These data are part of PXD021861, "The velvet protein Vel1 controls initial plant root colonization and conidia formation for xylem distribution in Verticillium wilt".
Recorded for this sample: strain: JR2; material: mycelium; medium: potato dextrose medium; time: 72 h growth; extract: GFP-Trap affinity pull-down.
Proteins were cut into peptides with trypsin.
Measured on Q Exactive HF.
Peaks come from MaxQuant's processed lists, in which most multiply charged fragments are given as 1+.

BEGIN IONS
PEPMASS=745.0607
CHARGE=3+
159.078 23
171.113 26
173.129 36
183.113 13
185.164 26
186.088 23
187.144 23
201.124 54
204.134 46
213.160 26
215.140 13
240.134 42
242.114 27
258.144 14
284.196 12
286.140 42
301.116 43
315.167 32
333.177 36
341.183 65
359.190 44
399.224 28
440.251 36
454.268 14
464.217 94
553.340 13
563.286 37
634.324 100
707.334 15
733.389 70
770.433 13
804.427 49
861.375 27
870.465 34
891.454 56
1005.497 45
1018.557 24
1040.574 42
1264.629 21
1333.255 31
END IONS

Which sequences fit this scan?
#1 VTGTVIGIDLGTTNSAVAVMEGK | very strong, 99%

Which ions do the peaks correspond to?
204.13 [y2] | 333.18 [y3] | 464.22 [y4] | 563.29 [y5] | 634.32 [y6] | 733.39 [y7] | 804.43 [y8] | 891.45 [y9] | 1005.50 [y10] | 1264.63 [y13] | 201.12 [b2] | 258.14 [b3] | 359.19 [b4] | 315.17 [y3-H2O] | 183.11 [b2-H2O] | 240.13 [b3-H2O] | 341.18 [b4-H2O] | 440.25 [b5-H2O] | 553.34 [b6-H2O] | 173.13 [a2] | 159.08 [internal-TG] | 171.11 [internal-IG] | 185.16 [internal-VI-CO] | 213.16 [internal-VI] | 284.20 [internal-IGI] | 286.14 [internal-GID] | 399.22 [internal-IGID]